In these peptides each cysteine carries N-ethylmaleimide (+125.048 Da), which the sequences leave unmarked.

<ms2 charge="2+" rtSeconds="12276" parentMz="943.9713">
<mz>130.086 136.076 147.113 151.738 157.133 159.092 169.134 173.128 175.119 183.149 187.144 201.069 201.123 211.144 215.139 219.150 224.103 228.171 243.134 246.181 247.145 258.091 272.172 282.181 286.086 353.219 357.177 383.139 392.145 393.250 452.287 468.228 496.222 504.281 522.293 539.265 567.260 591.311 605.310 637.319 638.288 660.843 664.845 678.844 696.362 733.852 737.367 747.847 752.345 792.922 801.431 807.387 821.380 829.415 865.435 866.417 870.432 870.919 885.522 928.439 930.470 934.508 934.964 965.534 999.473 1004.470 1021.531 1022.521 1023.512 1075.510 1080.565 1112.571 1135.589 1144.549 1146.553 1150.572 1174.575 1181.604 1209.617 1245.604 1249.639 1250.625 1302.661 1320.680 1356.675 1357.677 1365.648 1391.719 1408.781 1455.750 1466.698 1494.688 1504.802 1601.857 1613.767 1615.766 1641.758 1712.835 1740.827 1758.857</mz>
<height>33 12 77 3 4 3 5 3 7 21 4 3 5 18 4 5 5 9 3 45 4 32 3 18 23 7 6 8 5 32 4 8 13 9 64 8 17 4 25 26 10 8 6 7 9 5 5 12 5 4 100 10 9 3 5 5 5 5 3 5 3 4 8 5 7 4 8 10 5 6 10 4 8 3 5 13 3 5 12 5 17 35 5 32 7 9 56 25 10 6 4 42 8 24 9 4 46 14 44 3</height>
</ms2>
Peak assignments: 147.113 is y1 | 246.181 is y2 | 393.250 is y3 | 522.293 is y4 | 637.319 is y5 | 752.345 is y6 | 865.435 is y7 | 1021.531 is y8 | 1150.572 is y9 | 1249.639 is y10 | 1320.680 is y11 | 660.843 is y11^2 | 1391.719 is y12 | 696.362 is y12^2 | 1504.802 is y13 | 1601.857 is y14 | 801.431 is y14^2 | 286.086 is b2 | 383.139 is b3 | 496.222 is b4 | 567.260 is b5 | 737.367 is b7 | 1135.589 is b10 | 1250.625 is b11 | 1365.648 is b12 | 1494.688 is b13 | 747.847 is b13^2 | 1641.758 is b14 | 821.380 is b14^2 | 1740.827 is b15 | 870.919 is b15^2 | 130.086 is y1-NH3 | 228.171 is y2-H2O | 504.281 is y4-H2O | 1302.661 is y11-H2O | 792.922 is y14-NH3^2 | 258.091 is a2 | 468.228 is a4 | 539.265 is a5 | 1466.698 is a13 | 1613.767 is a14 | 1712.835 is a15 | 934.964 is parent-H2O^2 | 183.149 is int. PL-CO | 211.144 is int. PL | 219.150 is int. FV-CO | 247.145 is int. FV | 282.181 is int. PLA | 353.219 is int. PLAA | 392.145 is int. DEF | 452.287 is int. PLAAV
Plausible peptides:
  GCPLAAVERLDDEFVK - 99%
Theoretical neutral mass: 1885.9244 Da; Bond coverage: 14 of 15; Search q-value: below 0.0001; Taxon: Drosophila melanogaster; Observed mass: 1885.928 Da

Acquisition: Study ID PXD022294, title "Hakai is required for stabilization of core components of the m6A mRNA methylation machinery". The sample under study is from Drosophila melanogaster. Sample conditions: strain: S2R+; material: cells; genotype: control knockdown (lacZ dsRNA). Proteins were cut into peptides with trypsin. Which instrument and fragmentation? Q Exactive Plus and HCD.